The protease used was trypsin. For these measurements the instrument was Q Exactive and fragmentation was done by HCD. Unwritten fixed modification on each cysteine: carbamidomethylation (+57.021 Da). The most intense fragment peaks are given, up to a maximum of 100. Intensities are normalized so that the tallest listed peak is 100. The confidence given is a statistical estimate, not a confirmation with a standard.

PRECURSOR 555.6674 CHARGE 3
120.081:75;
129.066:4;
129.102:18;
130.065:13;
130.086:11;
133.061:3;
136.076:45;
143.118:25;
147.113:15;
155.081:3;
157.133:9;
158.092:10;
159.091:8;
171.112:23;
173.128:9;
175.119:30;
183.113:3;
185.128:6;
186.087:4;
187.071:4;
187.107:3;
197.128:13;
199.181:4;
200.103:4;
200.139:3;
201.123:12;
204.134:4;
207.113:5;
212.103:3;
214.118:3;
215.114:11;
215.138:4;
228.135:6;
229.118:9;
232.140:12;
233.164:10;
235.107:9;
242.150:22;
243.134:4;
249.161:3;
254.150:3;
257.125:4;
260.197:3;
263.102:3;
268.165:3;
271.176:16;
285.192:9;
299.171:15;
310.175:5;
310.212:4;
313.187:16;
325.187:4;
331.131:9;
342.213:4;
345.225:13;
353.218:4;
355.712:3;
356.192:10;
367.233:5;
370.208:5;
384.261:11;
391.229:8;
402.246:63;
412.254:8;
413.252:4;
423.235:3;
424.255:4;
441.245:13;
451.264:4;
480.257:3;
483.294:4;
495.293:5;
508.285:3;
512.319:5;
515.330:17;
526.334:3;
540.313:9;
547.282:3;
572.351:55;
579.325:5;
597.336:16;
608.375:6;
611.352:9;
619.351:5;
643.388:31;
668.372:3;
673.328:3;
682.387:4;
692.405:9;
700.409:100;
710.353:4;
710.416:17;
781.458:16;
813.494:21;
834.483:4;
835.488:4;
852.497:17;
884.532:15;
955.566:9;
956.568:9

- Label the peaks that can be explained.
  700.409: y8 | 402.246: y4 | 572.351: y6 | 643.388: y7 | 175.119: y1 | 143.118: a2 | 171.112: b2 | 242.150: b3 | 813.494: y9 | 852.497: b11 | 710.416: b9 | 515.330: y5 | 313.187: b4 | 781.458: b10 | 597.336: b8 | 299.171: internal-GAAV | 884.532: y10 | 345.225: y3 | 232.140: y2 | 215.114: y2-NH3 | 384.261: a5 | 158.092: y1-NH3 | 540.313: b7 | 285.192: a4 | 692.405: b9-H2O | 956.568: y11 M+1 | 955.566: y11 | 157.133: internal-LA-CO | 412.254: b5 | 228.135: internal-AVG | 185.128: internal-LA | 512.319: a7 | 579.325: b8-H2O | 200.103: internal-GAA | 186.087: internal-GAG | 835.488: b11-H2O M+1 | 451.264: b6-H2O | 834.483: b11-H2O | 129.066: internal-GA

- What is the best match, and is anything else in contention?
  LGAAVGAGLAAIGAGIGIGR
Probability correct: 99%

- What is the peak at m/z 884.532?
  Peak at m/z 884.532, assigned y10: the last 10 residues (AIGAGIGIGR), charge 1+.

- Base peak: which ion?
  Peak m/z 700.409 -> y8: the last 8 residues (GAGIGIGR), charge 1+.

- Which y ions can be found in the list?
  y1, y2, y3, y4, y5, y6, y7, y8, y9, y10 and y11.